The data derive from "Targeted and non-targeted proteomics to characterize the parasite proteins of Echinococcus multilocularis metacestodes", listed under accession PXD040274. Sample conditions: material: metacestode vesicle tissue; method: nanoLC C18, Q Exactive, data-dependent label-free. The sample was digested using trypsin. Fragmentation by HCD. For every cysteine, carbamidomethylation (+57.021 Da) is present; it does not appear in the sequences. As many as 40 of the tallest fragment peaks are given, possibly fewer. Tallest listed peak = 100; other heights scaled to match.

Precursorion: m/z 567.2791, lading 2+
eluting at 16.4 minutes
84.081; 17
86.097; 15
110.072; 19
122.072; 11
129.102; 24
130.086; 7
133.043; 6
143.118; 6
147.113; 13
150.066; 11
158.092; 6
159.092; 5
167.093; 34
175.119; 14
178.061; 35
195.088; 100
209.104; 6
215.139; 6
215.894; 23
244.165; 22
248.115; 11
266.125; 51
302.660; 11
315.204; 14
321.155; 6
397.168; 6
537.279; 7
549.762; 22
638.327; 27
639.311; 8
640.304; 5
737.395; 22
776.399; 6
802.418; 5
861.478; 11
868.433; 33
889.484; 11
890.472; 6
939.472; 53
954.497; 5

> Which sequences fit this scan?
GHAMVTAQYR [99%]

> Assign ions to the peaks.
Imm-H: 110.07
y1-NH3: 158.09
a2: 167.09
y1: 175.12
b2: 195.09
internal-HA: 209.10
b3-H2O: 248.12
b3: 266.13
y2-NH3: 321.16
b4: 397.17
y4: 537.28
y5: 638.33
y6: 737.40
y7: 868.43
y8: 939.47

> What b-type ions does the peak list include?
b2, b3 and b4.

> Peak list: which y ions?
y1, y4, y5, y6, y7 and y8.

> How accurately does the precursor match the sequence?
The calculated m/z comes out at 567.2797, for an error of -1.0 ppm.